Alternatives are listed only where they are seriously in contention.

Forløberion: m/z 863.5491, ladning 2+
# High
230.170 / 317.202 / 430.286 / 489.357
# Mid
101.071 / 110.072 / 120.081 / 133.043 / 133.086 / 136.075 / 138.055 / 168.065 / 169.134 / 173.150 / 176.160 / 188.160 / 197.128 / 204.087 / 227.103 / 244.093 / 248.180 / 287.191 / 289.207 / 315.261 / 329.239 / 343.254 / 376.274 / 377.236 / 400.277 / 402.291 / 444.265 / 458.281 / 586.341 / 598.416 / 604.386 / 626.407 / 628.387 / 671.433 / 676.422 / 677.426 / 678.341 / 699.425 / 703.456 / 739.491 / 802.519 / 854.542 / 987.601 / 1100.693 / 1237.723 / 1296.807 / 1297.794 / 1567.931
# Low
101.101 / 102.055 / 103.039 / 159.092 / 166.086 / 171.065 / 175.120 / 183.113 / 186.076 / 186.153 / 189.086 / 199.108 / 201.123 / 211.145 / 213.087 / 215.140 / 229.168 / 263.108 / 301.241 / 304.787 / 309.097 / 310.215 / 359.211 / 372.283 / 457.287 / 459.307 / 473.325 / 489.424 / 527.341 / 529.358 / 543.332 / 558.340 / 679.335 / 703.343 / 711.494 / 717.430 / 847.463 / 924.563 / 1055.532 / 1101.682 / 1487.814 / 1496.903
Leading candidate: (tmt)-SLPVIGQVVDLK(tmt) (prob. 99%)
Calculated monoisotopic mass: 1725.0806 Da; Precursor mass error: +1.8 ppm; Explained intensity: 47%; Bond coverage: 10 of 11; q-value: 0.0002; Order not shown by the fragments: G6-Q7
What each peak is:
101.071: Q immonium
230.170: cleaved tag
289.207: a1
317.202: b1
376.274: y1
402.291: a2
430.286: b2
457.287: y6-NH3 2+
489.357: y2
527.341: b3
598.416: a4
604.386: y3
626.407: b4
703.456: y4
711.494: a5
739.491: b5
802.519: y5
854.542: p-H2O 2+
924.563: b7
987.601: y7
1100.693: y8
1237.723: b10
1296.807: y10

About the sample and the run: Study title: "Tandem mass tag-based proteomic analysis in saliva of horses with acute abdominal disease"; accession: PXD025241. The analysed material came from Equus caballus. The study asks how the salivary proteome of horses changes with acute abdominal disease, to find possible biomarkers. Saliva from diseased horses and healthy horses was labelled with TMT 6-plex and run in multiplexed sets, each containing a pooled internal standard. Experimental condition: material: saliva; mixed conditions: acute abdominal disease and healthy horses with pooled internal standard. Peptides were generated by digestion with trypsin. Instrument | Q Exactive Plus.